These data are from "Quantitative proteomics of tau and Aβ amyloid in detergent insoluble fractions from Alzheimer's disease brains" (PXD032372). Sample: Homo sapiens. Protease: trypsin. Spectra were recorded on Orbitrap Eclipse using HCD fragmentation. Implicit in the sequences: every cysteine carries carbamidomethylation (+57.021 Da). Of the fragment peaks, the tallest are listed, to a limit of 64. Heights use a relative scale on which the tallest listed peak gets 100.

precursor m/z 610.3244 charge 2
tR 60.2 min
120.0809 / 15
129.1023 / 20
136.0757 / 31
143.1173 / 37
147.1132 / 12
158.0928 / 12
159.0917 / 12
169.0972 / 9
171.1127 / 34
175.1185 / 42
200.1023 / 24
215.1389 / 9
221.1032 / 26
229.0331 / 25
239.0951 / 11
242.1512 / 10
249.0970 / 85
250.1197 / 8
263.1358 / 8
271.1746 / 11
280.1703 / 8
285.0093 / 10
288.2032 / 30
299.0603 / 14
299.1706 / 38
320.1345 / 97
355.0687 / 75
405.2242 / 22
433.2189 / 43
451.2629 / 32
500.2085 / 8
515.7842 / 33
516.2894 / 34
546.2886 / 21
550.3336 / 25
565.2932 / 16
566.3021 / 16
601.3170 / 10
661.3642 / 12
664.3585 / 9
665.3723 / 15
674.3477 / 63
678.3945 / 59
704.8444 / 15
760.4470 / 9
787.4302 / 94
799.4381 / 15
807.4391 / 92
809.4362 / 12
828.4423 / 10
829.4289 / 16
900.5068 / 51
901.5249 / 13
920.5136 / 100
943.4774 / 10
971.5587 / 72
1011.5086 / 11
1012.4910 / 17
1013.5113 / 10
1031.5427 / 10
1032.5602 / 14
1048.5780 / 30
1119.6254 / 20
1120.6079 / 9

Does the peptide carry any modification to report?
Yep: cyclisation to pyroglutamate on the N-terminus.

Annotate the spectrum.
158.0928: y1-NH3
175.1185: y1
221.1032: a2
249.0970: b2
271.1746: y2-NH3
288.2032: y2
320.1345: b3
405.2242: a4
433.2189: b4
546.2886: y4
601.3170: precursor-H2O++
674.3477: y5
787.4302: y6
900.5068: y7
971.5587: y8

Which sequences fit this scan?
(-17.03)-QHALLQEELR (0.99)

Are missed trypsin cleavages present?
Count: 0.